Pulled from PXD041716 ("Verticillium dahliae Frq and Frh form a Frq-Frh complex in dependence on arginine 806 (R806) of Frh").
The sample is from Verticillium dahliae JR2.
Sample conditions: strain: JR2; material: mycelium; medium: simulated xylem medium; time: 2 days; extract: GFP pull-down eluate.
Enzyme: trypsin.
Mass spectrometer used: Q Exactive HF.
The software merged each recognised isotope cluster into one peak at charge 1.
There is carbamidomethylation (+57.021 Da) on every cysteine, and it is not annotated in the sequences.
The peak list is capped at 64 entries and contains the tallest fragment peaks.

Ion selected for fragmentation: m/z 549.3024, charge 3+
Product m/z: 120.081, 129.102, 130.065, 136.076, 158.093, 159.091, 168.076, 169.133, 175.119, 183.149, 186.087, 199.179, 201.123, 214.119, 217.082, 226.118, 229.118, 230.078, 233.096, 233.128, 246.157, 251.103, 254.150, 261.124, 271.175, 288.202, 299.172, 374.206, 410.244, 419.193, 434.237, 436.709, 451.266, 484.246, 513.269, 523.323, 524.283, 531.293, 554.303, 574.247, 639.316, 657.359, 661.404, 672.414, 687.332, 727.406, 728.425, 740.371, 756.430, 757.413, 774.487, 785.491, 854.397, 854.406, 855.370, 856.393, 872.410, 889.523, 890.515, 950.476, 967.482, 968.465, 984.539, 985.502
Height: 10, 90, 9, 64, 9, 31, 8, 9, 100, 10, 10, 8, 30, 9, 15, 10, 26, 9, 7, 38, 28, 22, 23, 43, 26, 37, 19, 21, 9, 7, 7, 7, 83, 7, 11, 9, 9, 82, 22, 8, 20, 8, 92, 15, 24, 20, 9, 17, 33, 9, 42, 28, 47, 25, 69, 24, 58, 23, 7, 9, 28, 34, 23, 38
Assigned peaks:
175.12  y1
288.20  y2
451.27  y3
661.40  y5
774.49  y6
889.52  y7
186.09  b2
299.17  b3
872.41  b8
436.71  b8++
985.50  b9
434.24  y3-NH3
531.29  y4-NH3
168.08  b2-H2O
410.24  b4-NH3
524.28  b5-NH3
639.32  b6-NH3
854.40  b8-H2O
967.48  b9-H2O
968.47  b9-NH3
484.25  b9-H2O++
158.09  a2
271.18  a3
201.12  int. DL-CO
217.08  int. DT
229.12  int. DL
230.08  int. ND
233.13  int. PY-CO
261.12  int. PY
374.21  int. LPY
136.08  imm(Y)
Peptide matches:
  QGIKNDTDLLPYLR (0.99)
Molecular formula: C73H120N20O23; Explained intensity: 62%; Cleavages seen: 8 of 13; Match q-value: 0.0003; Neutral mass: 1644.885 Da; Order not fixed by the main ion series: Q1-G2, K4-T7, L10-P11